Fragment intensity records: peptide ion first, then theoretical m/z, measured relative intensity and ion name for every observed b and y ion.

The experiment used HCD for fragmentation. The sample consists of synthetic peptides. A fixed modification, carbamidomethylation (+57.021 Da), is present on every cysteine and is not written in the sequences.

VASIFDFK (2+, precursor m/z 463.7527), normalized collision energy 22
147.113 1 y1+
171.113 54 b2+
258.145 7 b3+
294.181 13 y2+
335.184 1 y5++
371.229 1 b4+
378.700 3 y6++
409.208 3 y3+
414.219 1 y7++
518.297 1 b5+
556.277 22 y4+
633.324 1 b6+
669.361 9 y5+
756.393 100 y6+
780.393 1 b7+
827.430 30 y7+

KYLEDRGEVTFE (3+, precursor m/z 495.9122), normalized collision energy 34
148.060 100 y1+
292.166 4 b2+
295.129 26 y2+
396.177 1 y3+
403.214 1 b6++
405.250 2 b3+
431.725 1 b7++
496.246 25 b8++
534.292 1 b4+
545.780 20 b9++
596.304 27 b10++
649.319 1 b5+
669.838 5 b11++
862.442 1 b7+
991.484 5 b8+
1090.553 3 b9+
1191.600 3 b10+

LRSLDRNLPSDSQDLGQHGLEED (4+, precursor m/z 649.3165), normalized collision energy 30
134.045 77 y1+
263.087 12 y2+
392.130 4 y3+
428.243 2 b7++
452.241 2 b12+++
484.785 19 b8++
499.233 2 y9++
533.269 4 b14+++
576.828 7 b10++
585.336 8 b5+
634.341 69 b11++
677.857 22 b12++
678.344 34 b18+++
697.351 67 b19+++
699.294 5 y6+
735.045 37 b20+++
741.887 15 b13++
778.060 91 b21+++
799.400 100 b14++
821.074 42 b22+++
855.942 5 b15++
884.374 13 y8+
948.482 16 b17++
997.458 4 y9+
1017.012 3 b18++
1112.485 4 y10+

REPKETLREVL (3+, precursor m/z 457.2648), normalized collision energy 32
132.102 42 y1+
231.170 3 y2+
256.153 8 b4++
286.151 100 b2+
320.674 43 b5++
365.727 2 y6++
383.204 25 b3+
427.740 4 b7++
494.295 8 y8++
505.791 10 b8++
511.299 53 b4+
516.314 19 y4+
542.822 20 y9++
570.312 64 b9++
619.846 45 b10++
629.398 34 y5+
640.341 7 b5+
730.446 89 y6+
741.389 1 b6+
854.473 2 b7+
859.488 56 y7+
987.583 6 y8+

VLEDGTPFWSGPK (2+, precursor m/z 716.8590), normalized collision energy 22
147.113 1 y1+
213.160 59 b2+
244.166 1 y2+
301.187 4 y3+
342.202 16 b3+
388.219 8 y4+
409.713 4 y7++
457.229 13 b4+
460.237 1 y8++
514.251 4 b5+
574.298 6 y5+
610.783 20 y11++
615.298 24 b6+
667.325 14 y12++
712.351 1 b7+
721.367 2 y6+
818.420 100 y7+
859.420 1 b8+
919.467 9 y8+
976.489 21 y9+
1045.499 1 b9+
1091.516 33 y10+
1132.531 1 b10+
1220.558 56 y11+
1333.642 2 y12+

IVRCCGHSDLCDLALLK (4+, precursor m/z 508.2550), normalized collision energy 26
147.113 10 y1+
187.144 1 y3++
213.160 2 b2+
222.663 1 y4++
260.197 15 y2+
279.205 3 y5++
336.718 1 y6++
362.492 4 b9+++
369.261 1 b3+
373.281 18 y3+
400.187 1 b10+++
416.733 3 y7++
442.205 2 b7++
444.318 60 y4+
453.530 1 b11+++
485.721 2 b8++
491.873 3 b12+++
543.234 48 b9++
557.402 17 y5+
574.305 1 y10++
599.776 52 b10++
606.620 3 y15+++
639.643 3 y16+++
672.429 28 y6+
679.792 12 b11++
689.322 1 b5+
737.305 100 b12++
746.344 1 b6+
793.847 10 b13++
829.366 6 b14++
832.460 4 y7+
883.403 2 b7+
885.908 1 b15++
970.435 1 b8+
1085.462 1 b9+

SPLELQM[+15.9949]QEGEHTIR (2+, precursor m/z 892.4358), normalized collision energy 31
175.119 41 y1+
185.092 73 b2+
298.176 42 b3+
389.251 37 y3+
427.219 100 b4+
526.310 81 y4+
540.303 64 b5+
712.374 96 y6+
743.851 34 y12++
841.416 50 y7+
969.475 74 y8+
1116.510 53 y9+
1244.569 65 y10+
1357.653 58 y11+

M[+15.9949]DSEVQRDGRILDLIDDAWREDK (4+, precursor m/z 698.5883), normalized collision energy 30
147.113 32 y1+
262.140 28 y2+
367.185 10 y5++
402.704 48 y6++
460.217 52 y7++
511.244 9 b13+++
547.283 9 y4+
548.939 12 b14+++
605.651 100 y15+++
630.815 13 y10++
733.363 23 y5+
766.362 39 b13++
801.412 10 y13++
822.904 49 b14++
843.761 10 y21+++
844.071 72 b21+++
879.446 25 b15++
882.414 49 b22+++
936.960 19 b16++
977.399 28 b8+
994.473 24 b17++
1034.454 27 y8+

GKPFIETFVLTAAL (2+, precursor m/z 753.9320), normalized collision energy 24
132.102 30 y1+
186.124 79 b2+
203.139 100 y2+
274.176 25 y3+
375.224 30 y4+
430.245 7 b4+
460.747 2 b8++
488.308 15 y5+
510.282 12 b9++
543.329 30 b5+
566.824 14 b10++
617.348 44 b11++
652.866 32 b12++
672.372 19 b6+
688.385 34 b13++
734.445 1 y7+
773.419 10 b7+
920.488 15 b8+
1019.556 46 b9+
1132.640 52 b10+
1233.688 30 b11+
1304.725 29 b12+
1321.740 2 y12+
1375.762 11 b13+